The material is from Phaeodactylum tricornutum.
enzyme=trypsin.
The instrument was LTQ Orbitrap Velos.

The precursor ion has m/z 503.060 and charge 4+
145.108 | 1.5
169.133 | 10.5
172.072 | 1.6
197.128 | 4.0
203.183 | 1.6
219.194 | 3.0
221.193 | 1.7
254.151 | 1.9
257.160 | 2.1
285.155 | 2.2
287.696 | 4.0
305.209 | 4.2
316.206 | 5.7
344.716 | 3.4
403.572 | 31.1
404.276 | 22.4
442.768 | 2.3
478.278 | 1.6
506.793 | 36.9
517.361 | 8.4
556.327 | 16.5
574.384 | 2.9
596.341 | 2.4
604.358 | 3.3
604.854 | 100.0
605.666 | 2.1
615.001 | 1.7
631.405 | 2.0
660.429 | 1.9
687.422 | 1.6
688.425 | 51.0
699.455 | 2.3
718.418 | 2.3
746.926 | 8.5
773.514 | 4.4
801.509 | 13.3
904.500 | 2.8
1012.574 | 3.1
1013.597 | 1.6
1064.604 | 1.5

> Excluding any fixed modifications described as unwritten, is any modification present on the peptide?
Yes, the following: an iTRAQ 8-plex tag on the N-terminus and an iTRAQ 8-plex tag on K15.

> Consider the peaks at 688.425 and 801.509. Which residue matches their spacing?
The interval measures 113.084 and matches leucine or isoleucine (L/I), residue mass 113.084.

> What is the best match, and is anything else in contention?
{"[iTRAQ8plex]-VIGGGLPVGAYGGRK[iTRAQ8plex]": 0.99}

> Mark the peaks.
604.854 y9^2+
688.425 b5
506.793 y7^2+
403.572 y9^3+
404.276 b1
556.327 y8^2+
801.509 b6
169.133 internal PV-CO
746.926 y13^2+
517.361 b2
773.514 a6
305.209 tag ion
197.128 internal PV
1012.574 y7
574.384 b3
596.341 y9-NH3^2+
442.768 y5^2+
718.418 y12^2+
285.155 internal IGGG
631.405 b4
660.429 a5
254.151 internal PVG
478.278 y6^2+
172.072 internal GGG

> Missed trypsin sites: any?
1 altogether: after R14.